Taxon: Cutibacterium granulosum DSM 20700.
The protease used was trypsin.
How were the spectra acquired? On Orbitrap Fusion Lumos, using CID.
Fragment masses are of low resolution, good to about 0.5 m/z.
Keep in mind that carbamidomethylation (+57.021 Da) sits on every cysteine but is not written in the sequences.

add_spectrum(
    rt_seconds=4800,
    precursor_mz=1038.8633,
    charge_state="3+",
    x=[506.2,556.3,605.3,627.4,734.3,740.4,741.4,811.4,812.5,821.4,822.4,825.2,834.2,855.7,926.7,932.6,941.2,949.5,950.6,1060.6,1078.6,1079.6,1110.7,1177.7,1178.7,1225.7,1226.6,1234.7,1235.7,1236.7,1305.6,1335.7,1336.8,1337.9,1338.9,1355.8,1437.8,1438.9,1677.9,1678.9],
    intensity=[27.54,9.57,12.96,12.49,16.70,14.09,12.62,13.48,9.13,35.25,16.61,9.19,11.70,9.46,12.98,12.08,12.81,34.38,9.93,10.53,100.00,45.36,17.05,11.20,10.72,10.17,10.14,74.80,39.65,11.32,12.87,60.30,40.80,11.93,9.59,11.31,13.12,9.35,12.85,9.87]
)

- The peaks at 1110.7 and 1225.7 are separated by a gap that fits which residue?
  The residue mass of aspartate (D) is 115.0, which matches the gap of 115.0.

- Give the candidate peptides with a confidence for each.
    ADKAQILADLADIVNDITGVEQSEVTEEK - firm, 99%

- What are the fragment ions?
  y_4 506.2
y_5 605.3
b_6 627.4
y_6 734.3
b_7 740.4
b_8 811.4
b_8 isotope 812.5
y_7 821.4
y_7 isotope 822.4
b_16-18^2 825.2
b_16^2 834.2
b_9 926.7
b_18^2 941.2
y_8 949.5
y_8 isotope 950.6
y_9-18 1060.6
y_9 1078.6
y_9 isotope 1079.6
b_11 1110.7
y_10 1177.7
b_12 1225.7
y_11 1234.7
y_11 isotope 1235.7
b_25^2 1305.6
y_12 1335.7
y_12 isotope 1336.8
b_26^2 1355.8
b_14 1437.8
b_14 isotope 1438.9
y_15 1677.9
y_15 isotope 1678.9

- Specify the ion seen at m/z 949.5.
  Identity of m/z 949.5: y_8 - the last 8 residues (QSEVTEEK), charge 1+.